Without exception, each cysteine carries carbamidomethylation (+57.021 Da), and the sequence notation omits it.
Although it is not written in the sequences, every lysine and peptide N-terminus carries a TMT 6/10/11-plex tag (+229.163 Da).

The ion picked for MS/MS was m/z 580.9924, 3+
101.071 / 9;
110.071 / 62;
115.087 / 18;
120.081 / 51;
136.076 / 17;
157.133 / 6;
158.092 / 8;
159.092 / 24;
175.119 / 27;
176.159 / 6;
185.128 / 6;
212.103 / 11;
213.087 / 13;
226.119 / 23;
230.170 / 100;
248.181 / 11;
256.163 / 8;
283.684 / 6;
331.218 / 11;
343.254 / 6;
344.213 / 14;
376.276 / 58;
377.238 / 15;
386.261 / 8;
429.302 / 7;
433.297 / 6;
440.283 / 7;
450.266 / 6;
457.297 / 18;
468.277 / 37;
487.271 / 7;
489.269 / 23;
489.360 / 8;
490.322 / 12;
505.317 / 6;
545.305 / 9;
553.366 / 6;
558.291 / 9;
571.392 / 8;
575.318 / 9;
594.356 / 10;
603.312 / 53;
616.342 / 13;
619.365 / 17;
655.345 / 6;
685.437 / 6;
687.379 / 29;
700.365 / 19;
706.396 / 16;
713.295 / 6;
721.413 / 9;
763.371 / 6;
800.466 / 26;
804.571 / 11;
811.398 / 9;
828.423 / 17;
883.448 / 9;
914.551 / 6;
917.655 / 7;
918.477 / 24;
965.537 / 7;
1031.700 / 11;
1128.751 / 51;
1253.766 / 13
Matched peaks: 175.119 y1+ +R; 545.305 y4+ +LQE; 616.342 y5+ +A; 687.379 y6+ +A; 800.466 y7+ +L; 489.269 b2+ +MQ; 603.312 b3+ +N; 700.365 b4+ +P; 828.423 b5+ +Q; 158.092 y1-NH3+; 811.398 b5-NH3+; 575.318 precursor-NH3+++; 256.163 int(LAA); 101.071 imm. Q; 230.170 whole tag
Possible peptides:
#1 MQNPQILAALQER - 99%
PTMs: only the fixed ones
Formula: C72[13C]4H130N21[15N]O22S
Theoretical neutral mass: 1739.9555 Da
Precursor error: -0.1 ppm
Cleavages seen: 9 of 12
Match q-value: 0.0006
Residues whose order the peaks leave open: M1-Q2, L10-E12

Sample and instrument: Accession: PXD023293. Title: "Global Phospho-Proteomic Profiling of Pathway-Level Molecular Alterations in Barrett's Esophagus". Sampled organism(s): Homo sapiens. Enzyme used for proteolysis: trypsin. Mass spectrometer: Q Exactive HF-X. Multiply charged fragments may be listed at their singly charged m/z, since the data were charge-deconvoluted.